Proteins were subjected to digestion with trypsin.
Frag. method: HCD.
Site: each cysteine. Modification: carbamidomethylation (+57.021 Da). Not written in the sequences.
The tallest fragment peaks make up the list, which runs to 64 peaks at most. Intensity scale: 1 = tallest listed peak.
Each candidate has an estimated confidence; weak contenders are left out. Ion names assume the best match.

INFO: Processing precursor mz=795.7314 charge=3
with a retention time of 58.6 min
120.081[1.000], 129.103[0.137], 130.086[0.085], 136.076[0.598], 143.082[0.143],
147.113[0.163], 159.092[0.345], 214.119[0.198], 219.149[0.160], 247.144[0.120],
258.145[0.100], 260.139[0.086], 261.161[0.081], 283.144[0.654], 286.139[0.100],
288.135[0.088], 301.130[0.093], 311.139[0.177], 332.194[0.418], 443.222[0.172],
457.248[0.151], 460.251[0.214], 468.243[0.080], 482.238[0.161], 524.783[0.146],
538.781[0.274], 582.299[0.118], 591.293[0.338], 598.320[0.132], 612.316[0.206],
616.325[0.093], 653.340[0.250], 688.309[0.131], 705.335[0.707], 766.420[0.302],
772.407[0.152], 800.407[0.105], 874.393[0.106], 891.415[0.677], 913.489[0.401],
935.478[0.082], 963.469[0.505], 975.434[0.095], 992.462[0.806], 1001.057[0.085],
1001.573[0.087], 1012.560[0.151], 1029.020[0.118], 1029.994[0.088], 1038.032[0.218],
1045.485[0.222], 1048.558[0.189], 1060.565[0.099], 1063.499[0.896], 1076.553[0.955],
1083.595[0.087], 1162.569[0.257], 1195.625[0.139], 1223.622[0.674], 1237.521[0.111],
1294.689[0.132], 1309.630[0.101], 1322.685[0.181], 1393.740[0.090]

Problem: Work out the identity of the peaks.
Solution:
120.081  imm. F
129.103  y1-H2O+
130.086  y1-NH3+
136.076  imm. Y
147.113  y1+
159.092  imm. W
214.119  int NV
219.149  int FV-CO
247.144  int FV
258.145  y2-NH3+
260.139  int TW-CO
261.161  int LF
283.144  a2+
288.135  int TW
301.130  int WN
311.139  b2+
332.194  y3+
443.222  y4-NH3+
460.251  y4+
482.238  b8++
538.781  b9++
582.299  int PDRNV
591.293  y5+
612.316  b10++
653.340  b11-NH3++
688.309  y6-NH3+
705.335  y6+
874.393  y7-NH3+
891.415  y7+
935.478  a8+
963.469  b8+
975.434  y8-NH3+
992.462  y8+
1029.020  y18-H2O++
1038.032  y18++
1045.485  y9-H2O+
1048.558  a9+
1063.499  y9+
1076.553  b9+
1162.569  y10+
1195.625  a10+
1223.622  b10+
1294.689  a11+
1309.630  y11+
1322.685  b11+

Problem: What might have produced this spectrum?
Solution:
- YFPDRNVALFVATWNMQGQK, 0.99

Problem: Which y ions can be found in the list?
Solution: y1, y3, y4, y5, y6, y7, y8, y9, y10, y11 and y18.

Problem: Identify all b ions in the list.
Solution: b2, b8, b9, b10 and b11.